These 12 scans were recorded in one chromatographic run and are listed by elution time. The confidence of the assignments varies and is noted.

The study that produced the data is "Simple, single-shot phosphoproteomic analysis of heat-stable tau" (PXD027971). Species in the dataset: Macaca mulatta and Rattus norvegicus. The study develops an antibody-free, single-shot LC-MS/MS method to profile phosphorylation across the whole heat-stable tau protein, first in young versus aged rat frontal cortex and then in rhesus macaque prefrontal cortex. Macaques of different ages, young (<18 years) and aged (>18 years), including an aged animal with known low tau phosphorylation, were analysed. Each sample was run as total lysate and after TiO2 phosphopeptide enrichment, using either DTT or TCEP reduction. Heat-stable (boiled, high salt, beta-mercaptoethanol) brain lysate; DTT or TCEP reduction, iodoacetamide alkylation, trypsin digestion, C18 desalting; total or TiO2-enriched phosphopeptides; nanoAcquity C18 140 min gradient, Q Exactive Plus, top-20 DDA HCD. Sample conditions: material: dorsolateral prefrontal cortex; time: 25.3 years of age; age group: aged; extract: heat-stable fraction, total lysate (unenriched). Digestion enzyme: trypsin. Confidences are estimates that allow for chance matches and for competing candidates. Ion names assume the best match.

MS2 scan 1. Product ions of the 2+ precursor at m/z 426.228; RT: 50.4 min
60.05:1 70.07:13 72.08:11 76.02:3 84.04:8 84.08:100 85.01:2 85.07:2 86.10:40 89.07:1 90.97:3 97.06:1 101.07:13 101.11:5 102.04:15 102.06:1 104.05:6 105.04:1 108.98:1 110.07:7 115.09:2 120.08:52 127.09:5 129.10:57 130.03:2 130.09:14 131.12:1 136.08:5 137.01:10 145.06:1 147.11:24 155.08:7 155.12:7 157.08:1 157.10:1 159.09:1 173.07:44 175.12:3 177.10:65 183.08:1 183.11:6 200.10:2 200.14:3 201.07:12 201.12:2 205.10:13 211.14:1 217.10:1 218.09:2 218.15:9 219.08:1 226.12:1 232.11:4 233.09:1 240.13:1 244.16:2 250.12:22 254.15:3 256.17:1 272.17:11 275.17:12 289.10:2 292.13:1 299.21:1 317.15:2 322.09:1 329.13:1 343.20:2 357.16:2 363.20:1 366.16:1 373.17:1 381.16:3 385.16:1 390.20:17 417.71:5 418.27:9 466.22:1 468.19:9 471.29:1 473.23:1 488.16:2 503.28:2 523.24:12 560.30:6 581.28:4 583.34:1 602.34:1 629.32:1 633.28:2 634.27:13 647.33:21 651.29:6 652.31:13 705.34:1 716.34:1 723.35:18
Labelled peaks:
y1	147.11
y2	250.12
y3	381.16
y4	468.19
y5	581.28
y6	652.31
y7	723.35
b2	200.14
b5	471.29
b7	705.34
y1-18	129.10
y1-17	130.09
y2-18	232.11
y2-17	233.09
b2-17	183.11
b3-17	254.15
a1	101.11
prec-17^2	417.71
int. AAL	256.17
int. SMC	322.09
int. AALS	343.20
imm(S)	60.05
imm(K-17)	84.08
imm(L/I)	86.10
imm(M)	104.05
ID: KAALSMCK (99%)
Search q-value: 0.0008
Precursor neutral mass: 850.441 Da
Residues whose order the peaks leave open: none

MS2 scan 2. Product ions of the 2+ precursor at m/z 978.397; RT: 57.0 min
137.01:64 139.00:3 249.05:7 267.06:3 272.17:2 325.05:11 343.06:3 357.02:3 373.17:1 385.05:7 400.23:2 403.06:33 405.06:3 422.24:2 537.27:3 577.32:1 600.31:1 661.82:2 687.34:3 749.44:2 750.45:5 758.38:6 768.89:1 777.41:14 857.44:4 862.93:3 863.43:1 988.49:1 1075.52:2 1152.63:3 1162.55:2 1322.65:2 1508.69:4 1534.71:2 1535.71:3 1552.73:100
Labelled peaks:
y2	272.17
y3	400.23
y5	600.31
y6	687.34
y7	758.38
y8	857.44
y9	988.49
y10	1075.52
y11	1162.55
ID: N[+0.9840]KT[+79.9663]S[+79.9663]TTSSMVASAEQPR (60%) / NKTS[+79.9663]T[+79.9663]TSSMVASAEQPR with an M+1 precursor (5%) / NKTS[+79.9663]TT[+79.9663]SSMVASAEQPR with an M+1 precursor (5%) / NKT[+79.9663]S[+79.9663]TTSSMVASAEQPR with an M+1 precursor (5%)
Precursor neutral mass: 1954.779 Da

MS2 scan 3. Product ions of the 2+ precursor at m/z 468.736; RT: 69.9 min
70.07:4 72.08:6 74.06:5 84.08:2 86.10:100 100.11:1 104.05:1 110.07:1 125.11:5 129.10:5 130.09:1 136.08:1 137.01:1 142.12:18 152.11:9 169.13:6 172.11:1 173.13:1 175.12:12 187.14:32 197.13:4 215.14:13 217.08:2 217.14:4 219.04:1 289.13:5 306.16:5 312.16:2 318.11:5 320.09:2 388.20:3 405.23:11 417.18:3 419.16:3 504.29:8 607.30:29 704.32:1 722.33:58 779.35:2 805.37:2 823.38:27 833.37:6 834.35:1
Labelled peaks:
y1	175.12
y2	306.16
y3	405.23
y4	504.29
y5	607.30
y6	722.33
y7	823.38
b2	215.14
y2-17	289.13
y3-17	388.20
y6-18	704.32
y7-18	805.37
b2-18	197.13
b3-18	312.16
a2	187.14
int. TD	217.08
int. DC	219.04
int. DCV	318.11
int. TDC	320.09
int. DCVV	417.18
int. TDCV	419.16
imm(V)	72.08
imm(T)	74.06
imm(L/I)	86.10
imm(M)	104.05
ID: LTDCVVMR (99%)
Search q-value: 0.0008
Precursor neutral mass: 935.457 Da
Residues whose order the peaks leave open: none

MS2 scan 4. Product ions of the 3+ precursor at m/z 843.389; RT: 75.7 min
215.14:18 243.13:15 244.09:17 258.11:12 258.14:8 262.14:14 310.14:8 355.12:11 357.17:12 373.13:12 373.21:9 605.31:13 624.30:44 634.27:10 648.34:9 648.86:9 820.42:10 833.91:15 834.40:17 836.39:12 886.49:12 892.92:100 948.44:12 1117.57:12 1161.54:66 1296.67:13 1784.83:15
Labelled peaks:
y2	262.14
y5	605.31
y7	836.39
y10	1161.54
y16	1784.83
y16^2	892.92
b2	243.13
b3	357.17
y17-17^2	948.44
a2	215.14
int. EN	244.09
int. EQ	258.11
int. PPD	310.14
int. ENE-18	355.12
int. ENE	373.13
int. PPDEGK	624.30
ID: IENEEQPPDEGKPEVAC[+57.0215]TLEDK with an M+1 precursor (90%)
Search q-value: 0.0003
Precursor neutral mass: 2527.145 Da (M+1 peak)
Residues whose order the peaks leave open: I1-E2, E4-Q6, P7-K12, P13-V15, A16-C17, T18-E20, D21-K22

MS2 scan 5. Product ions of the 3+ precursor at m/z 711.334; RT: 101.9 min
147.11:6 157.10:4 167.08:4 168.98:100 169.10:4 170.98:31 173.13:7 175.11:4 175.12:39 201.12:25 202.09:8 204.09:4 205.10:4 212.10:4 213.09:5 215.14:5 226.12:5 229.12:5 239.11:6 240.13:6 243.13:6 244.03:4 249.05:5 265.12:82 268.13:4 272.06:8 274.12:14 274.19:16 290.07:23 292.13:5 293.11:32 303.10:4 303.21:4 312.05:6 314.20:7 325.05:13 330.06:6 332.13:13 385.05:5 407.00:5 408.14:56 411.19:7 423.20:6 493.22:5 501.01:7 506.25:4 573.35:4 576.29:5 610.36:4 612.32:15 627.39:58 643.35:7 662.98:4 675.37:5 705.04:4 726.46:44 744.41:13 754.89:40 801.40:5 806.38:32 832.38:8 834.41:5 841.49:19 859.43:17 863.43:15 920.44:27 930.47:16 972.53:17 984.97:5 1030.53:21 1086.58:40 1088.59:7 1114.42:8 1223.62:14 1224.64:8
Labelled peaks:
y1	175.12
y2	303.21
y5	627.39
y5^2	314.20
y6	726.46
y7	841.49
y8	972.53
y9	1086.58
y10	1223.62
y10^2	612.32
y13^2	754.89
y14^2	806.38
y16^2	920.44
y17^2	984.97
b2	293.11
b3	408.14
y5-17	610.36
a2	265.12
int. DI-28	201.12
int. PN	212.10
int. DI	229.12
int. TH	239.11
int. DIC	332.13
int. PSTH	423.20
ID: YEDICPSTHNMDVPNIKR (99%)
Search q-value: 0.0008
Precursor neutral mass: 2130.980 Da
Residues whose order the peaks leave open: P6-T8, P14-I16

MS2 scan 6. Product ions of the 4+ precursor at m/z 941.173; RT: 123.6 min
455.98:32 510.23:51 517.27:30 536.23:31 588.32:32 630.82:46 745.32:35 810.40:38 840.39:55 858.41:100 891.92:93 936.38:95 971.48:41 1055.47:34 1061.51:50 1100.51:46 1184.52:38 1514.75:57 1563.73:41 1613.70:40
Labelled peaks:
y10	936.38
b9	858.41
b10	971.48
b11	1100.51
b9-18	840.39
ID: LAGDMGELALEGAEGQVEGSAPDKEAGNQPQSSDGTASS with an M+1 precursor (50%)
Precursor neutral mass: 3760.663 Da (M+1 peak)

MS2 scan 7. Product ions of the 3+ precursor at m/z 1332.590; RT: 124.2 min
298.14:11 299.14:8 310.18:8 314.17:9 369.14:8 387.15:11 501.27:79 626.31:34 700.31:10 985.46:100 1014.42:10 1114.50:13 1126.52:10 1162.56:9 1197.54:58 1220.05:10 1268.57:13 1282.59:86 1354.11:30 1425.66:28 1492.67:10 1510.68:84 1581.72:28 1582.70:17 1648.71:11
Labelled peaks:
y2	310.18
y5	626.31
y8	985.46
y9	1114.50
y11	1282.59
y13	1510.68
y14	1581.72
y25^2	1354.11
y30^2	1582.70
b3	314.17
b7	700.31
y13-18	1492.67
y23-17^2	1268.57
int. PAE	298.14
ID: LEAEGEAMEDAAAPGDDRGGTQELAPMPAEPFDNTTYK with an M+1 precursor (90%)
Protein: NADH dehydrogenase [ubiquinone] flavoprotein 3, mitochondrial isoform a (NDUFV3, H9FUU3)
Precursor neutral mass: 3994.748 Da (M+1 peak)
Residues whose order the peaks leave open: L1-A3, E4-A7, E9-A13, P14-L24, P26-M27, P28-A29, P31-D33, N34-T36, Y37-K38

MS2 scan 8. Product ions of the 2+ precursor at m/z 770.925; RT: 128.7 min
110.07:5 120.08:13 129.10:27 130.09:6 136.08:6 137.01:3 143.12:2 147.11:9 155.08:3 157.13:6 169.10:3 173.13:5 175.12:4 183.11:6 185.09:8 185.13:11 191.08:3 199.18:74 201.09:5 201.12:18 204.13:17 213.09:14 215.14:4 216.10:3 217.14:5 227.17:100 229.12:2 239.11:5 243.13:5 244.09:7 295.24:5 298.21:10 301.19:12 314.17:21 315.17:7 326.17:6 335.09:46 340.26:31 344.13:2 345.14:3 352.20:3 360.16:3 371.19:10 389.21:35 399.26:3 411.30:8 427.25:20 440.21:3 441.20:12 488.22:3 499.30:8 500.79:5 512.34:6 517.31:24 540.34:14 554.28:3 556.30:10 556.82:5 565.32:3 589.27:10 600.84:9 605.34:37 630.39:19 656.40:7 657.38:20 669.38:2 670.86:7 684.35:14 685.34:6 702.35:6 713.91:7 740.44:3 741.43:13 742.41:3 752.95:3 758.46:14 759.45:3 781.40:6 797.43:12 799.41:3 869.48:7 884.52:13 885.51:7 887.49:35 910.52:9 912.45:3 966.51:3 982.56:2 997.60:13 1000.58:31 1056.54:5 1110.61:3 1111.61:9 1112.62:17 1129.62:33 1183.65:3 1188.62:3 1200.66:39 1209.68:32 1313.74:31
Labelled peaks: none
ID: unassigned
Precursor neutral mass: 1539.835 Da

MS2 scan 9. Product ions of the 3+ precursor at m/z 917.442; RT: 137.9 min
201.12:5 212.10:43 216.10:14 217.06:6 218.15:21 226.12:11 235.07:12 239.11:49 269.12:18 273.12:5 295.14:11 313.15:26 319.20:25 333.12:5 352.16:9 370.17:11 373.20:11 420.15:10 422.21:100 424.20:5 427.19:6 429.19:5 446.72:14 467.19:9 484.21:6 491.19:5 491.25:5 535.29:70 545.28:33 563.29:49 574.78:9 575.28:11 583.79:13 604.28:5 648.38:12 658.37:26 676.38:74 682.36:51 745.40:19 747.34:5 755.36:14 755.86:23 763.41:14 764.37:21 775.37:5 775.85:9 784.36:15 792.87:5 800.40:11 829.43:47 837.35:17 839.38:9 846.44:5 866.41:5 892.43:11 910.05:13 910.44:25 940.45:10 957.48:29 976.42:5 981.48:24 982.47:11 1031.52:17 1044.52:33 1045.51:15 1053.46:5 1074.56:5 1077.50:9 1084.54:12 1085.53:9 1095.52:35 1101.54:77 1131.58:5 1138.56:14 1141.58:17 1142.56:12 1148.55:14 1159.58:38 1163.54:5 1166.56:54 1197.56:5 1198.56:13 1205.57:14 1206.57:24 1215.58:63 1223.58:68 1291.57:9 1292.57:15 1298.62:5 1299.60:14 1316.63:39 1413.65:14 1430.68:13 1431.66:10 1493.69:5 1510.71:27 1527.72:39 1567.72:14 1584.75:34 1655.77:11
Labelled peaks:
y2	218.15
y3	319.20
y4	422.21
y5	535.29
y6	682.36
y7	829.43
y8	957.48
y9	1044.52
y10	1101.54
y11	1215.58
y12	1316.63
y13	1430.68
y14	1527.72
y14^2	764.37
y15	1584.75
y15^2	792.87
y16	1655.77
b2	239.11
b6	563.29
b7	676.38
b8	763.41
b9	910.44
b10	981.48
b10^2	491.25
b11	1095.52
b12	1166.56
b12^2	583.79
b13	1223.58
y2-17	201.12
y8-17	940.45
y11-18	1197.56
y11-17	1198.56
y12-18	1298.62
y12-17	1299.60
y13-17	1413.65
y14-17	1510.71
y14-18^2	755.36
y14-17^2	755.86
y15-17	1567.72
y15-17^2	784.36
y22-17^2	1142.56
b6-18	545.28
b7-18	658.37
b8-18	745.40
b8-18^2	373.20
b9-18	892.43
b9-18^2	446.72
b11-64	1031.52
b11-18	1077.50
b12-18	1148.55
b12-18^2	574.78
b12-17^2	575.28
b13-64	1159.58
b13-18	1205.57
b13-17	1206.57
a7	648.38
a12	1138.56
int. PN	212.10
int. NT	216.10
int. SM[+15.9949]-18	217.06
int. AGP	226.12
int. SM[+15.9949]	235.07
int. GPN	269.12
int. TNG	273.12
int. PNT-18	295.14
int. PNT	313.15
int. M[+15.9949]AN	333.12
int. GPNT	370.17
int. SM[+15.9949]AN	420.15
int. PNTN	427.19
int. PNTNG	484.21
ID: HTGPGILSM[+15.9949]ANAGPNTNGSQFFICTAK (99%)
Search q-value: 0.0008
Precursor neutral mass: 2749.304 Da
Residues whose order the peaks leave open: H1-T2, G3-I6, A26-K27

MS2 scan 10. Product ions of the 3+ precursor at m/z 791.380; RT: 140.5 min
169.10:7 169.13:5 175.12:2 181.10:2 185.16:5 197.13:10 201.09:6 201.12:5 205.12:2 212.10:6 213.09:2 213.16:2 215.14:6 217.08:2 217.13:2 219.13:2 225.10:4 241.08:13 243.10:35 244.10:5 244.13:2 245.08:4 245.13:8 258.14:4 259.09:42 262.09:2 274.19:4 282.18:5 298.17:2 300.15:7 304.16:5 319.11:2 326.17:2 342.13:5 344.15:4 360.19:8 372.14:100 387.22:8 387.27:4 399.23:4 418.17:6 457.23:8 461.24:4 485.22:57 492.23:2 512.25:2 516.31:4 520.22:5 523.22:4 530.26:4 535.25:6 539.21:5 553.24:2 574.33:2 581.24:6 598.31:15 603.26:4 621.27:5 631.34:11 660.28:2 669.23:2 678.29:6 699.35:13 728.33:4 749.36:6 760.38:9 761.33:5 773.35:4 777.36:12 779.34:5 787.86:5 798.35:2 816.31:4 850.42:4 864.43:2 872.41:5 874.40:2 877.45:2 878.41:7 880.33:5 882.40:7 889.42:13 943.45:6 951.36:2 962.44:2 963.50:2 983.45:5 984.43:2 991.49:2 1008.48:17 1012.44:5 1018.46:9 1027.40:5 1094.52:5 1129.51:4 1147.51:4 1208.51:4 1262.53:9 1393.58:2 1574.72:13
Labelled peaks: none
ID: no confident match
Precursor neutral mass: 2371.118 Da

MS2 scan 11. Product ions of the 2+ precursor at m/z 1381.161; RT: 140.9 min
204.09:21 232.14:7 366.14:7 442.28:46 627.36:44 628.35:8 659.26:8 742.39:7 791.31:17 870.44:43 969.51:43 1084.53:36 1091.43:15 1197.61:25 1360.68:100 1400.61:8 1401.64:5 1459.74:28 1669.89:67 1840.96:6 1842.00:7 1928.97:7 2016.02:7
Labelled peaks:
y2	232.14
y4	442.28
y6	627.36
y7	742.39
y9	870.44
y10	969.51
y11	1084.53
y12	1197.61
y13	1360.68
y14	1459.74
y16	1669.89
y18	1840.96
b8	659.26
b13	1091.43
b16	1400.61
ID: GAGDPSSSSSSGNPLVYLDVGADGQPLGR with an M+1 precursor (90%)
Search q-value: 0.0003
Protein: Peptidyl-prolyl cis-trans isomerase F, mitochondrial (PPIF, A0A5F7ZCB0)
Precursor neutral mass: 2760.307 Da (M+1 peak)
Residues whose order the peaks leave open: G1-S8, G12-N13, P14-L15, G21-A22, G24-Q25, P26-L27, G28-R29

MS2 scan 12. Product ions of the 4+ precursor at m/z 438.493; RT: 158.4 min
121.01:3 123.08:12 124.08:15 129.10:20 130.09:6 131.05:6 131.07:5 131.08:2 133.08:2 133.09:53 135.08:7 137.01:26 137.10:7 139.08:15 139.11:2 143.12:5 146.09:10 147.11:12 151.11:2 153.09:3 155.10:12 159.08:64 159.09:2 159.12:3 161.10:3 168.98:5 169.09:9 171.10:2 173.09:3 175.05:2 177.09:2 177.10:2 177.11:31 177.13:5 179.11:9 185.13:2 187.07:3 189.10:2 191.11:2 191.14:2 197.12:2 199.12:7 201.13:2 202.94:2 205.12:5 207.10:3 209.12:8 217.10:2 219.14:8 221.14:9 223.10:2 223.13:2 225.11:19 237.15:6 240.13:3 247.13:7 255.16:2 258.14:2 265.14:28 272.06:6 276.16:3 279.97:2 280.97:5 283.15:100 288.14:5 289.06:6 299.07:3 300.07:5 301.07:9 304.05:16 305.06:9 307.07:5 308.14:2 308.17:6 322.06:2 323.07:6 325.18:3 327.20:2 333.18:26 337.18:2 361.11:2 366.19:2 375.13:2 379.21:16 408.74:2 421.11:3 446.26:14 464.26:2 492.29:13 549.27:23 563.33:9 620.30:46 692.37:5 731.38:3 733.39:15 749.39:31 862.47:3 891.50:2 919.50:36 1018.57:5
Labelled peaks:
y1	147.11
y2	276.16
y3	333.18
y4	446.26
y5	549.27
y6	620.30
y7	733.39
b3	308.17
b4	379.21
b5	492.29
b6	563.33
b7	692.37
b8	749.39
b9	862.47
b10	919.50
b11	1018.57
y1-18	129.10
y1-17	130.09
y2-18	258.14
b8-18	731.38
b8-18^2	366.19
a2	143.12
a10	891.50
int. IAC	288.14
int. GLGV	327.20
ID: VAHALAEGLGVIACIGEK (99%)
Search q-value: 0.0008
Protein: Triosephosphate isomerase (TPI1, P15426)
Precursor neutral mass: 1749.943 Da
Residues whose order the peaks leave open: V1-H3